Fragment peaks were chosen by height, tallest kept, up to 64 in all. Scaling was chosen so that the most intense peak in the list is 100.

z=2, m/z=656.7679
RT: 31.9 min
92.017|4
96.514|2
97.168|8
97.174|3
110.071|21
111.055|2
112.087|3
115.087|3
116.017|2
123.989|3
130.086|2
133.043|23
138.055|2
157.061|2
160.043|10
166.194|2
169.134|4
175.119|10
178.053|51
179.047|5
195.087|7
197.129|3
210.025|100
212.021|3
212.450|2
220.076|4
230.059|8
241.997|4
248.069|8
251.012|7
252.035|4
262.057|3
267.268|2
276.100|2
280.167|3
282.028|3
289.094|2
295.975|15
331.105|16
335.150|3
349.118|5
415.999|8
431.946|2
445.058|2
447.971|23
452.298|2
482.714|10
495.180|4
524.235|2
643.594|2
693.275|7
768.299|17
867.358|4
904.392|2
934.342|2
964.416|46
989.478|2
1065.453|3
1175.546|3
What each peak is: Imm-R-NH3 (112.087) | a1 (133.043) | y1 (175.119) | a2 (220.076) | b2-H2O (230.059) | b2 (248.069) | b3-H2O (331.105) | y2 (335.150) | b3 (349.118) | y7(2+) (482.714) | y3 (495.180) | y8-H2O(2+) (524.235) | y5 (768.299) | y6 (867.358) | y7 (964.416) | y8 (1065.453)
Putative peptide: C[Carbamidomethyl]STPVIC[Carbamidomethyl]C[Carbamidomethyl]C[Carbamidomethyl]R
Est. probability: 99%
Next best: nothing close
Monoisotopic mass: 1311.5192 Da | Matched intensity: 32% | Bonds covered: 7 of 9 | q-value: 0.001 | Measured neutral mass: 1311.521 Da

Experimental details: The specimen is from Homo sapiens. The study examines how the hair proteome varies between body locations (head, arm, pubic) and whether this affects detection of genetically variant peptides used for protein-based human identification. Single one-inch hairs from three individuals, four replicate hairs per body location, were analysed by bottom-up proteomics, including one replicate set prepared by protein/DNA co-extraction. Recorded for this sample: material: hair. Enzymatic digestion was performed using trypsin. Mass spectrometer Q Exactive, fragmentation HCD.